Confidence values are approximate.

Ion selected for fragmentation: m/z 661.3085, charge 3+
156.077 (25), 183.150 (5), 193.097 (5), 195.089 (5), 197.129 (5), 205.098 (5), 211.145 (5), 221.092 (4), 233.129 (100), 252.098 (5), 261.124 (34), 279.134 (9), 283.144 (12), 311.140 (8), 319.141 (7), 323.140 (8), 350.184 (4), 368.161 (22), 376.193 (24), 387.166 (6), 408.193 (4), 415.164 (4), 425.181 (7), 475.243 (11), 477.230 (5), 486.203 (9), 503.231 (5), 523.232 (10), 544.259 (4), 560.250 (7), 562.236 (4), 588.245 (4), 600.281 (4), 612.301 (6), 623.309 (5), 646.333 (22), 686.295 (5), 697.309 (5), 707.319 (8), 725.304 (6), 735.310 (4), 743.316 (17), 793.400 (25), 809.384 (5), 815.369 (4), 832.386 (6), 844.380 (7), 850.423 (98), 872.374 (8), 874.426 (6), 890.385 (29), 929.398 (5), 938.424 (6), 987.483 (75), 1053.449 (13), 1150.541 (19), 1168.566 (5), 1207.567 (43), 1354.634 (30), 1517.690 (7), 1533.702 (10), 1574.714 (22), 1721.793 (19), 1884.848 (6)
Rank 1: PYFGYFGYHGFGGRPPY
Match probability: 99%
Not ruled out: none in contention
Elemental formula: C100H120N22O22 | Calculated mass: 1980.8948 Da | Precursor error: +4.5 ppm | Cleavages seen: 13 of 16 | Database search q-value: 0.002 | Protein match: Enamelin (ENAM, Q9NRM1) | Protein positions: 198-214 | Measured neutral mass: 1980.904 Da
Peaks accounted for: 193.10: int(GY-CO) | 195.09: int(HG) | 205.10: int(FG) | 221.09: int(GY) | 233.13: a2+ | 261.12: b2+ | 279.13: y2+ | 283.14: int(YF-CO) | 311.14: int(YF) | 319.14: int(GFGG) | 368.16: int(YFG) | 408.19: b3+ | 425.18: int(GYFG) | 646.33: y6+ | 697.31: b12++ | 793.40: y7+ | 850.42: y8+ | 987.48: y9+ | 1150.54: y10+ | 1207.57: y11+ | 1354.63: y12+ | 1517.69: y13+ | 1574.71: y14+ | 1721.79: y15+ | 1884.85: y16+

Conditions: Organism(s): Homo sapiens. Conditions of this sample: material: tooth enamel (archaeological remains). No protease step here; the peptides were measured undigested. Spectra from Q Exactive.